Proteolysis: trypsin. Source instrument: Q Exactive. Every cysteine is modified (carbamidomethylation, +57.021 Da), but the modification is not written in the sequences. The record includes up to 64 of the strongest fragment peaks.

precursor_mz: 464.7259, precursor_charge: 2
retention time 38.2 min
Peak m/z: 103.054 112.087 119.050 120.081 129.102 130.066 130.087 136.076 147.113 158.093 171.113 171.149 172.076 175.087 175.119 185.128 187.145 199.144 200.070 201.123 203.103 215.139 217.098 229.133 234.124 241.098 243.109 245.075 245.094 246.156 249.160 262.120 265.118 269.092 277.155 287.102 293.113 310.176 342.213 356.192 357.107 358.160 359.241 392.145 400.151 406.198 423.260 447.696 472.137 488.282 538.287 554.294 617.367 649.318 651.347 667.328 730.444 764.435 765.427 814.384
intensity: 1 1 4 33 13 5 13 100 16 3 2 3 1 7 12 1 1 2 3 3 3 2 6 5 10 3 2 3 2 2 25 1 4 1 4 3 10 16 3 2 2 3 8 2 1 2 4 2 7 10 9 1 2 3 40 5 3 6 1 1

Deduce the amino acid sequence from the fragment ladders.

The precursor at m/z 464.7259, charge 2+, has a neutral mass of 927.437 Da.

y ions, from the C-terminus, starting at water plus a proton (19.018):
y1 147.113: +128.095 = K
y2 310.176: +163.063 = Y
y3 423.260: +113.084 = L/I
y4 538.287: +115.027 = D
y5 667.328: +129.041 = E
MH+ minus the last y ion: 261.12 = maybe F + N; order not shown

From these steps alone: [261.12]EDLYK. I and L are not distinguished.

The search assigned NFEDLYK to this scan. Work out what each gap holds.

NF weighs 261.111, for the gap of 261.12.
The peptide's calculated mass is 927.434 Da.

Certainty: firm, 99%
Fragment annotation: 120.081 [imm(F)] | 129.102 [y1-H2O] | 130.087 [y1-NH3] | 136.076 [imm(Y)] | 147.113 [y1] | 234.124 [a2] | 245.075 [int ED] | 245.094 [b2-NH3] | 262.120 [b2] | 310.176 [y2] | 358.160 [int EDL] | 392.145 [int FED] | 423.260 [y3] | 538.287 [y4] | 649.318 [y5-H2O] | 667.328 [y5]
Likely co-fragmented peptide: YLYEIAR (2+, m/z 464.25): 175.119 [y1] | 246.156 [y2] | 277.155 [b2] | 359.241 [y3] | 488.282 [y4] | 651.347 [y5] | 764.435 [y6]